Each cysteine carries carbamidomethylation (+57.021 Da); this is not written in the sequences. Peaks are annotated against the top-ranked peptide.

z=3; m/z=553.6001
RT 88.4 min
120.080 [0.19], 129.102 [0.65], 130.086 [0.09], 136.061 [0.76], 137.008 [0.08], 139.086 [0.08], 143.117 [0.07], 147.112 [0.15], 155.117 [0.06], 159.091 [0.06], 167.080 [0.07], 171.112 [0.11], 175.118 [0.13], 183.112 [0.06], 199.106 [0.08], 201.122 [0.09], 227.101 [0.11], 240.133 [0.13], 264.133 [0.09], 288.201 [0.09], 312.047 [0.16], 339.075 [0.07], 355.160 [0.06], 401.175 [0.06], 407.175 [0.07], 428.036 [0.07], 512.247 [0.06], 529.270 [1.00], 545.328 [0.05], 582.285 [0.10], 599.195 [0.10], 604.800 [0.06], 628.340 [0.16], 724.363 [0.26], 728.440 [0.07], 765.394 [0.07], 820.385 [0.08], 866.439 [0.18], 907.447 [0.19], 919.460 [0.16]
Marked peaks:
129.102,y1-H2O
130.086,y1-NH3
143.117,a2
147.112,y1
171.112,b2
240.133,b3-H3PO4
512.247,y6-NH3
529.270,y6
582.285,b6-H3PO4
604.800,y12 2+
628.340,y7
724.363,y15-H3PO4 2+
765.394,y8
866.439,y9
Interpretation: IGS[+79.9663]LDNITHVPGGGNK
Estimated confidence: 99%
Other candidates: none in contention
Mods: phosphorylation on S3
Elemental formula: C67H112N21O26P
Theoretical neutral mass: 1657.7825 Da
Backbone bonds with an ion: 7 of 15
Neutral mass: 1657.778 Da
Order not shown by the fragments: I1-G2, S3-L4, D5-I7, P11-N15

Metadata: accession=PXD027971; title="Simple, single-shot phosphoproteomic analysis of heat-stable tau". Species listed for the study: Macaca mulatta and Rattus norvegicus. Digestion protease: trypsin. Note that the instrument was Q Exactive.